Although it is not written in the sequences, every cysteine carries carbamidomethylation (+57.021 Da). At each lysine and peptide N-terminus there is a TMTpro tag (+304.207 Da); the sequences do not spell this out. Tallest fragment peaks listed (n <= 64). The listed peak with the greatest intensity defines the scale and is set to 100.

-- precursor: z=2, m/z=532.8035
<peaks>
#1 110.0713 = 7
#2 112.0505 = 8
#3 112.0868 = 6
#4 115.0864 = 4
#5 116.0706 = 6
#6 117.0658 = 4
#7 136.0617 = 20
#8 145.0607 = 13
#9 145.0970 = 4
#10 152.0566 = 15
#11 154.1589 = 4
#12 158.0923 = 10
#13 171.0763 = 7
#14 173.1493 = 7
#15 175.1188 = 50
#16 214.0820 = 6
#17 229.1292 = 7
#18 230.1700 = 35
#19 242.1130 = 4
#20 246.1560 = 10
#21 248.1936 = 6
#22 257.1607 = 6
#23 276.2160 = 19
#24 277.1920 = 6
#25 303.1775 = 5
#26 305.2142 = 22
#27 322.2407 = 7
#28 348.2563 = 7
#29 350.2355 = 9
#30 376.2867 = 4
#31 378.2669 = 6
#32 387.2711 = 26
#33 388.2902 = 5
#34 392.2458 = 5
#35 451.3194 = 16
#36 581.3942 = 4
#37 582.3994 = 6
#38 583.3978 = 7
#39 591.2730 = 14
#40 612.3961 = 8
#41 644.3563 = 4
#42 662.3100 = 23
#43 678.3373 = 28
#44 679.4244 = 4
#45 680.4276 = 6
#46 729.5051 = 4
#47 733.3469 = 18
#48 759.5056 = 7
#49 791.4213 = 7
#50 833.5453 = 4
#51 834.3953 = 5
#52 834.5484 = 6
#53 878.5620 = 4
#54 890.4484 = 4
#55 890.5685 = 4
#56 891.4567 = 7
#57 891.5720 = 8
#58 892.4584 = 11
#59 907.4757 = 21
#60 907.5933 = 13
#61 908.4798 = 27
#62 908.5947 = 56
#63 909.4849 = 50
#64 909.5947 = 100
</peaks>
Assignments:
175.1188,y1 +R
387.2711,y3 +IV
678.3373,b4
791.4213,b5 +I
158.0923,y1-17
257.1607,y2-17
112.0868,imm R-17
305.2142,cleaved tag
Top candidate: GNSDIVR (confidence 0.75); alternatively GNSDLVR (confidence 0.15)
I/L variants: identical fragment masses.
Neutral mass: 1063.592 Da

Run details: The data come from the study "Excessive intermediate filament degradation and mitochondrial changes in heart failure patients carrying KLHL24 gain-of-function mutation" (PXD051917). Taxon: Homo sapiens. The digestion used trypsin. Fragmentation by HCD; spectra measured on Orbitrap Exploris 480.